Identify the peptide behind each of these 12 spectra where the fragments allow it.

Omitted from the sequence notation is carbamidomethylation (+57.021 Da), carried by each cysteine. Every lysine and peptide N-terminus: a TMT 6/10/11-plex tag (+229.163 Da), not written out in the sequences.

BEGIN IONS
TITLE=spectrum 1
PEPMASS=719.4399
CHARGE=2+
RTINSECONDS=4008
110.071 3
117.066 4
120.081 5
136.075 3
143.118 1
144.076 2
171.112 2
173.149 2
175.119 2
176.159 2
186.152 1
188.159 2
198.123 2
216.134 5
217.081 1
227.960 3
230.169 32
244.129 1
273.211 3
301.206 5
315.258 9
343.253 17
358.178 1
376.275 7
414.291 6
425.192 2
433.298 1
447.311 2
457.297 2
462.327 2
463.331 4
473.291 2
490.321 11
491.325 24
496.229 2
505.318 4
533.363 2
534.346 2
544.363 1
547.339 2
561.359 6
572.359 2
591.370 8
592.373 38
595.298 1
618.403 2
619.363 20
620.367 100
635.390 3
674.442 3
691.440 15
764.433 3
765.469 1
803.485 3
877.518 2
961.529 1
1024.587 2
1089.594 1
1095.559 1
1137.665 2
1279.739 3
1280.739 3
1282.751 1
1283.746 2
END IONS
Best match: ALFIETSAK 90%
PTMs: only the fixed ones
Share of listed intensity explained: 21%
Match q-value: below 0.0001
Protein: Rab-related protein 4 (Rab18, O18337)
Fragment assignments:
immonium F	120.081
intact tag	230.169
a1	273.211
b1	301.206
y1	376.275
b2	414.291
y2	447.311
a3	533.363
y3	534.346
b3	561.359
y4	635.390
b4	674.442
y5	764.433
b5	803.485
y6	877.518
y7	1024.587
y8	1137.665

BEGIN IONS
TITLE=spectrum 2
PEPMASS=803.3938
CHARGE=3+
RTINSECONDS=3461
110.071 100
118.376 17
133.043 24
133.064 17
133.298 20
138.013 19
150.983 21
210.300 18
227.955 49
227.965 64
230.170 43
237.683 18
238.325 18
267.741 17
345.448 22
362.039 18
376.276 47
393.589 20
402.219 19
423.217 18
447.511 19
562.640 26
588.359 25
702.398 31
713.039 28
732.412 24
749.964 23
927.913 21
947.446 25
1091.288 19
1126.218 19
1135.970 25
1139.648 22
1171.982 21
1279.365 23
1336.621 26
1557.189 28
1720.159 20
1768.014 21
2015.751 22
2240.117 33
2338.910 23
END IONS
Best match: GDLTNGCISMGAHYNPDK 90%
PTMs: only the fixed ones
Share of listed intensity explained: 28%
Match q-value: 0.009
Protein: Extracellular superoxide dismutase [Cu-Zn] (Sod3, Q7JR71)
Fragment assignments:
immonium H	110.071
immonium C(cam)	133.043
intact tag	230.170
y1	376.276
b2	402.219
y3	588.359
y4	702.398
b7	947.446

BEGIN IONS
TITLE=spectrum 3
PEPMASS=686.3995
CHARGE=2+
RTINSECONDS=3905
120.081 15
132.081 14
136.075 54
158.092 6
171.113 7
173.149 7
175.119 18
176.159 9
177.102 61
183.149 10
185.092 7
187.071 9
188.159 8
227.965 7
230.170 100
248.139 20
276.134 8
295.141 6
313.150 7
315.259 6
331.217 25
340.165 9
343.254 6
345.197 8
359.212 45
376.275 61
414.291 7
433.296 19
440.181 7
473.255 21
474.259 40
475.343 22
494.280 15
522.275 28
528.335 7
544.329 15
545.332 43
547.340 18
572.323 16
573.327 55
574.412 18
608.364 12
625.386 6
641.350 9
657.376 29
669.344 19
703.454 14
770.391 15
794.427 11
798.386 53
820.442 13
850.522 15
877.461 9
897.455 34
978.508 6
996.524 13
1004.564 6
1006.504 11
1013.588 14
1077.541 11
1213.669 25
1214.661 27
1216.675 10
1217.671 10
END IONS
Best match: EYFEVVK 99%
PTMs: only the fixed ones
Share of listed intensity explained: 47%
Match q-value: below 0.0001
Fragment assignments:
immonium F	120.081
immonium Y	136.075
intact tag	230.170
a1	331.217
b1	359.212
y1	376.275
int. YFE	440.181
y2	475.343
a2	494.280
b2	522.275
y3	574.412
a3	641.350
b3	669.344
y4	703.454
a4	770.391
b4	798.386
y5	850.522
b5	897.455
b6-H2O	978.508
b6	996.524
y6	1013.588

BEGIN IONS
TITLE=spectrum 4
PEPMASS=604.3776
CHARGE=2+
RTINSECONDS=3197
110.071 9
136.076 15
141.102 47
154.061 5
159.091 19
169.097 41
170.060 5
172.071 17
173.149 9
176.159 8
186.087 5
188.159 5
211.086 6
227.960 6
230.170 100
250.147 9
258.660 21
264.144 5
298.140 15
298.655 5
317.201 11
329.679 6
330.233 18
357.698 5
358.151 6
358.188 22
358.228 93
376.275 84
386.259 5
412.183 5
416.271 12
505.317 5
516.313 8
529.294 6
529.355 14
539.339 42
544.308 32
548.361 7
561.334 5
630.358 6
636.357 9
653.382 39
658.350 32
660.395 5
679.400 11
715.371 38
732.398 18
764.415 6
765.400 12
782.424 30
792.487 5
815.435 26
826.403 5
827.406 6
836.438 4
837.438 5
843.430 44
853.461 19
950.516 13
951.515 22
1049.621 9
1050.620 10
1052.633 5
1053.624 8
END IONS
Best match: SVIMTAK 85%; or none of these 15%
PTMs: only the fixed ones
Share of listed intensity explained: 22%
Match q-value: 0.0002
Fragment assignments:
intact tag	230.170
b1	317.201
y1	376.275
b2	416.271
b3	529.355
y3	548.361
b4	660.395
y4	679.400
y5	792.487

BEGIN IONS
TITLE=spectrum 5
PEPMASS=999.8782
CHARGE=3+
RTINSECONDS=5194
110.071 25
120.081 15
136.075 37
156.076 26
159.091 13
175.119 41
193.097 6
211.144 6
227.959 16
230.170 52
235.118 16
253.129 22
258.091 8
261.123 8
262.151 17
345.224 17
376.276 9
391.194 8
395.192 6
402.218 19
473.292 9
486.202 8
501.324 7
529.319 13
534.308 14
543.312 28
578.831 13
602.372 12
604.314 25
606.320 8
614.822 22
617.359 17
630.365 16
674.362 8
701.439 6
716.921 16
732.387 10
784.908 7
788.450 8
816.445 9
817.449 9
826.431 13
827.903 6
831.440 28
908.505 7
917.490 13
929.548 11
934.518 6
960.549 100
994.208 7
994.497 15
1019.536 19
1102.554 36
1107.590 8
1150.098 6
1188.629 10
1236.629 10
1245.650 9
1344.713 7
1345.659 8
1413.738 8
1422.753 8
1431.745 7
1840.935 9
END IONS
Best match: GDTTINYLEITDKDPYLIEGLR 90%
PTMs: only the fixed ones
Share of listed intensity explained: 41%
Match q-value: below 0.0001
Fragment assignments:
immonium Y	136.075
y1	175.119
intact tag	230.170
y3	345.224
b2	402.218
b4	604.314
y10++	716.921
y12-NH3++	816.445
b6	831.440
y8	960.549
parent-NH3+++	994.208
b7	994.497
b14++	1019.536
b8	1107.590
b9	1236.629

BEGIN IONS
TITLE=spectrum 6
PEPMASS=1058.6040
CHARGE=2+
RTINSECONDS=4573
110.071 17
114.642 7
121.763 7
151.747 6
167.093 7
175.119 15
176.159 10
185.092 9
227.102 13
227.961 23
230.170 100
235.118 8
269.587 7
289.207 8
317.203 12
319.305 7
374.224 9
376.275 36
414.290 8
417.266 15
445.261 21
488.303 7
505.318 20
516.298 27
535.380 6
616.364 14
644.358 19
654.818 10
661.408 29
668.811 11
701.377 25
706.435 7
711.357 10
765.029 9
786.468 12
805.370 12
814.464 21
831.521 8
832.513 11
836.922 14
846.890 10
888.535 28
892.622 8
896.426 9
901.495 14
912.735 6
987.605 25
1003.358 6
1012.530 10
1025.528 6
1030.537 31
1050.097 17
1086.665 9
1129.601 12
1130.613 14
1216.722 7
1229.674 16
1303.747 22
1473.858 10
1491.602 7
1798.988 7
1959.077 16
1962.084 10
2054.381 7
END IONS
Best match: SGAAQGLSEVVGGLGVEK 99%
PTMs: only the fixed ones
Share of listed intensity explained: 59%
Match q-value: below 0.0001
Protein: Lethal (3) 80Fj, isoform A (l(3)80Fj, Q7PLL6)
Fragment assignments:
intact tag	230.170
a1	289.207
b1	317.203
b2	374.224
y1	376.275
a3	417.266
b3	445.261
a4	488.303
y2	505.318
b4	516.298
a5	616.364
b5	644.358
y4	661.408
b6	701.377
a7	786.468
b7	814.464
y6	831.521
y7	888.535
b8	901.495
y8	987.605
b9-H2O	1012.530
b9	1030.537
parent-NH3++	1050.097
y9	1086.665
b10	1129.601
b10 iso1	1130.613

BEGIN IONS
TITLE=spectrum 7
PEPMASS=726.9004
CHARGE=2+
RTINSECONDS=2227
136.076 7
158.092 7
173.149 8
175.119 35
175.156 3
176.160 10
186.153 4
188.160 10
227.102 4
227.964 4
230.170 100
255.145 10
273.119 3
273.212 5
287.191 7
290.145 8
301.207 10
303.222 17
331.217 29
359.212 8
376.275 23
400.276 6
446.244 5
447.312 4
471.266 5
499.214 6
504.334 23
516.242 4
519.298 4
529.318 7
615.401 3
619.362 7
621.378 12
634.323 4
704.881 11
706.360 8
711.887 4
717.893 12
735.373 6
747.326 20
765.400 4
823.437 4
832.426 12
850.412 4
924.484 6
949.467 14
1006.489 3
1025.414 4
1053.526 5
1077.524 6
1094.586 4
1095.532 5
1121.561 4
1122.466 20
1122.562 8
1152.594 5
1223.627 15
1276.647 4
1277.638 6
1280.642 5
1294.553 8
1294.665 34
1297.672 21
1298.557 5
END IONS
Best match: ESTSTVDGAK 90%
PTMs: only the fixed ones
Share of listed intensity explained: 38%
Fragment assignments:
intact tag	230.170
a1	331.217
b1	359.212
y1	376.275
b2	446.244
y2	447.312
y3	504.334
a3	519.298
y4	619.362
b4	634.323
parent-H2O++	717.893
b5	735.373
b7	949.467
b8	1006.489
b9	1077.524
y9	1094.586

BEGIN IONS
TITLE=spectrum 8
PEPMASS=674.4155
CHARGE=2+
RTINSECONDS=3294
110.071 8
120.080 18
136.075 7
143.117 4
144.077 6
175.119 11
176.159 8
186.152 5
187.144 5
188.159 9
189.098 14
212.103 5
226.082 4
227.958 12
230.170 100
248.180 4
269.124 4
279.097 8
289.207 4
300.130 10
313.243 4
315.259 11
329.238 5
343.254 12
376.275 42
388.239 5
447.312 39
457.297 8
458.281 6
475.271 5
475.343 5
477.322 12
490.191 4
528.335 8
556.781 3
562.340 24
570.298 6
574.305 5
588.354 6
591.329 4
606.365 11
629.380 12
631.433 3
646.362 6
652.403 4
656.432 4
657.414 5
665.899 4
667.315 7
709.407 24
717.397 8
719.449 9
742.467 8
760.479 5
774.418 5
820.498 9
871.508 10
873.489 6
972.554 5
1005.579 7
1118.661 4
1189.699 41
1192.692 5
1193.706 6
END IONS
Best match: SASIEGVVK 99%
PTMs: only the fixed ones
Share of listed intensity explained: 31%
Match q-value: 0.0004
Protein: Ribosomal L1 domain-containing protein CG13096 (CG13096, Q9VLK2)
Fragment assignments:
intact tag	230.170
a1	289.207
y1	376.275
b2	388.239
b3	475.271
y2	475.343
b4	588.354
y4	631.433
parent-NH3++	665.899
b5	717.397
y5-H2O	742.467
y5	760.479
b6	774.418
b7	873.489
b8	972.554

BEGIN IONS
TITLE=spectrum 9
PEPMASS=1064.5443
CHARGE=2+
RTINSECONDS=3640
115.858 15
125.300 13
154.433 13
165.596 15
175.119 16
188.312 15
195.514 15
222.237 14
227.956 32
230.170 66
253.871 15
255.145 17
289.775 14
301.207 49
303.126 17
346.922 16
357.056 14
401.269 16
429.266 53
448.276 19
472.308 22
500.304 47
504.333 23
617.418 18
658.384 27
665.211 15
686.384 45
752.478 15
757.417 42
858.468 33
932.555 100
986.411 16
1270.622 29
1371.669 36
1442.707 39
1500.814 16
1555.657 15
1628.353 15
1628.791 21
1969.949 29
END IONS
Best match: AQAWATGGPSTTGPVGGMPR 90%
PTMs: only the fixed ones
Share of listed intensity explained: 53%
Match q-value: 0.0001
Fragment assignments:
y1	175.119
intact tag	230.170
y2-NH3	255.145
b1	301.207
a2	401.269
b2	429.266
a3	472.308
b3	500.304
a4	658.384
b4	686.384
b5	757.417
b6	858.468
y14	1270.622
y15	1371.669
y16	1442.707
y17	1628.791

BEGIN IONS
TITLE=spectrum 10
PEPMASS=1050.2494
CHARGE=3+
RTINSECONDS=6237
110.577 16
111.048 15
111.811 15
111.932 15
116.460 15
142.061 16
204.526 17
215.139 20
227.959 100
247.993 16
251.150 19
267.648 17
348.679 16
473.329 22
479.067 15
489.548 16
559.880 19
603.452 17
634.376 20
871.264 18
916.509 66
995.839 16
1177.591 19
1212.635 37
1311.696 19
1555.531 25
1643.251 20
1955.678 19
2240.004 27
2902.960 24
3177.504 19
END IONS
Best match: FSGLPANPLLTQQLQVPENWLVEAVR 60%; or none of these 40%
Fragment assignments:
b4	634.376
b7	916.509
y10	1212.635
y11	1311.696

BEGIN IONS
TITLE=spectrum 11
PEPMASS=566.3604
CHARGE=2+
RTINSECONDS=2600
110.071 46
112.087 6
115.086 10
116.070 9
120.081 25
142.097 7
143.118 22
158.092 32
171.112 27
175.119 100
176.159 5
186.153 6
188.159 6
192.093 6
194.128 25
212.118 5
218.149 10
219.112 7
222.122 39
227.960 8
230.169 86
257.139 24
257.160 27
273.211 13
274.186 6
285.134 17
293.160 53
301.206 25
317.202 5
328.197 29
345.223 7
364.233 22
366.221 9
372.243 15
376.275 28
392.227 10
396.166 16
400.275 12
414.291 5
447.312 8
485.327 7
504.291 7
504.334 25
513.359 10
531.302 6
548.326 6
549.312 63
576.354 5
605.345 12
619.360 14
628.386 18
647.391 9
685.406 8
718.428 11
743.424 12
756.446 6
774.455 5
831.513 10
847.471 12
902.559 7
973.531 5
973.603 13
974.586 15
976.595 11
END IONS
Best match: AAIAEAK 90%
PTMs: only the fixed ones
Share of listed intensity explained: 20%
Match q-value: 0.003
Protein: aldehyde dehydrogenase (NAD(+)) (Aldh7A1, Q8SXQ1)
Fragment assignments:
intact tag	230.169
a1	273.211
b1	301.206
b2	372.243
y1	376.275
y2	447.312
b3	485.327
y3	576.354
y4	647.391
b5	685.406
b6	756.446
y6	831.513

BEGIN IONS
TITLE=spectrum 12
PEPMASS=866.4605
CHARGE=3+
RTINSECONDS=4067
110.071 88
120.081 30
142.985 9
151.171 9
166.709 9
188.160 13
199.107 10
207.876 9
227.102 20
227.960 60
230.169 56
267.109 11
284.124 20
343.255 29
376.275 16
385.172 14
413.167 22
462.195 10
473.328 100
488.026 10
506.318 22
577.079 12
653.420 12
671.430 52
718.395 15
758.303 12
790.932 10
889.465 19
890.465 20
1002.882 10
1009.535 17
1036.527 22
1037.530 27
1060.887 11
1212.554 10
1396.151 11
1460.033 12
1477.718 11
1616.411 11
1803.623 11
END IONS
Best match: LYPDGNFPEGEIVEHPTPK 90%
PTMs: only the fixed ones
Share of listed intensity explained: 67%
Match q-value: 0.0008
Protein: Methionine aminopeptidase 2 (und, O61540)
Fragment assignments:
immonium H	110.071
immonium F	120.081
int. PT	199.107
int. PE	227.102
intact tag	230.169
int. EH	267.109
int. PEG	284.124
b1	343.255
y1	376.275
int. PEGE	413.167
y2	473.328
b2	506.318
y4-H2O	653.420
y4	671.430
b4	718.395
b6	889.465
b6 iso1	890.465
b7	1036.527
y17-H2O++	1037.530

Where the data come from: Source species: Drosophila melanogaster. Experimental condition: material: embryos; time: 18-24 h after egg laying; extract: anti-HA immunoprecipitation; mixed conditions: BRWD3-HA IP and Oregon-R control IP, 3 replicates each. Digested with trypsin. The mass spectrometer used was Orbitrap Fusion, with HCD as the fragmentation method.